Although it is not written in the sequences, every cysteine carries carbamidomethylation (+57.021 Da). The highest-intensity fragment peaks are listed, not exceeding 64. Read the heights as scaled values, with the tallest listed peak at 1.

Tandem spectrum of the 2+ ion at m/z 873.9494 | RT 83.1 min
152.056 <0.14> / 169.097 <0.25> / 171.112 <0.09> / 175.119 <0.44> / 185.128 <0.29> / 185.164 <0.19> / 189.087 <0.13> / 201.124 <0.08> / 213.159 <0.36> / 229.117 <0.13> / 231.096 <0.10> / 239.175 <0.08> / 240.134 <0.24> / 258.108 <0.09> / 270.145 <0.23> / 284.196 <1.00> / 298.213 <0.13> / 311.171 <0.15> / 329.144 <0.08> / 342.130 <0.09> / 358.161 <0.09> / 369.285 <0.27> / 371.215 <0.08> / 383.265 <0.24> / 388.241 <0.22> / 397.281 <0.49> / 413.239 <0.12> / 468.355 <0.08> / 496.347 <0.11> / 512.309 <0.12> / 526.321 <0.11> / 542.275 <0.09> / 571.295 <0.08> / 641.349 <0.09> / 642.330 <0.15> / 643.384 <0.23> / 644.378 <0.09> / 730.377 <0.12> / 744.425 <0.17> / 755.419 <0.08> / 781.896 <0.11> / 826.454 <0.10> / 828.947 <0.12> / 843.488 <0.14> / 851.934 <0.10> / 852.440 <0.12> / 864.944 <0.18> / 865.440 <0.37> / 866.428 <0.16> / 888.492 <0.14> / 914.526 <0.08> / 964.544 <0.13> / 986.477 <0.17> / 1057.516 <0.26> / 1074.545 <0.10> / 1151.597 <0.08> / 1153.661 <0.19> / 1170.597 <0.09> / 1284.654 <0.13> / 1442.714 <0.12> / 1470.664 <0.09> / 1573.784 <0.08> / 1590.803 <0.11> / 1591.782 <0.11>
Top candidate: STVSANLACALAAEGRR
Certainty: good, 90%
Elemental formula: C70H123N25O25S | Mass error: -0.0 ppm | Backbone bonds with an ion: 6 of 16 | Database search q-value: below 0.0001 | Precursor neutral mass: 1745.884 Da | Order not shown by the fragments: S1-T2, S4-L7, A8-C9, A10-E14, G15-R16
Explained peaks:
152.056 <0.14> unassigned / 169.097 <0.25> unassigned / 171.112 <0.09> unassigned / 175.119 <0.44> y1 / 185.128 <0.29> unassigned / 185.164 <0.19> unassigned / 189.087 <0.13> b2 / 201.124 <0.08> unassigned / 213.159 <0.36> unassigned / 229.117 <0.13> unassigned / 231.096 <0.10> unassigned / 239.175 <0.08> unassigned / 240.134 <0.24> unassigned / 258.108 <0.09> int(AEG) / 270.145 <0.23> b3-H2O / 284.196 <1.00> unassigned / 298.213 <0.13> unassigned / 311.171 <0.15> unassigned / 329.144 <0.08> int(AAEG) / 342.130 <0.09> unassigned / 358.161 <0.09> unassigned / 369.285 <0.27> unassigned / 371.215 <0.08> y3-NH3 / 383.265 <0.24> unassigned / 388.241 <0.22> y3 / 397.281 <0.49> unassigned / 413.239 <0.12> y8-H2O++ / 468.355 <0.08> unassigned / 496.347 <0.11> unassigned / 512.309 <0.12> unassigned / 526.321 <0.11> unassigned / 542.275 <0.09> unassigned / 571.295 <0.08> y5-NH3 / 641.349 <0.09> y6-H2O / 642.330 <0.15> y6-NH3 / 643.384 <0.23> unassigned / 644.378 <0.09> unassigned / 730.377 <0.12> y14++ / 744.425 <0.17> unassigned / 755.419 <0.08> y7-NH3 / 781.896 <0.11> unassigned / 826.454 <0.10> y8-NH3 / 828.947 <0.12> unassigned / 843.488 <0.14> y8 / 851.934 <0.10> unassigned / 852.440 <0.12> unassigned / 864.944 <0.18> prec-H2O++ / 865.440 <0.37> prec-NH3++ / 866.428 <0.16> unassigned / 888.492 <0.14> unassigned / 914.526 <0.08> unassigned / 964.544 <0.13> unassigned / 986.477 <0.17> y9-NH3 / 1057.516 <0.26> y10-NH3 / 1074.545 <0.10> y10 / 1151.597 <0.08> unassigned / 1153.661 <0.19> unassigned / 1170.597 <0.09> y11-NH3 / 1284.654 <0.13> y12-NH3 / 1442.714 <0.12> y14-NH3 / 1470.664 <0.09> unassigned / 1573.784 <0.08> unassigned / 1590.803 <0.11> unassigned / 1591.782 <0.11> unassigned

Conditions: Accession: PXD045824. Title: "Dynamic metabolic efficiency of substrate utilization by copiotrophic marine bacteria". The study's record names Alteromonas macleodii and Ruegeria pomeroyi DSS-3. Sample conditions: strain: DSS-3; material: cells; medium: glucose + acetate. Enzymatic digestion was performed using trypsin. MS used: Orbitrap Fusion.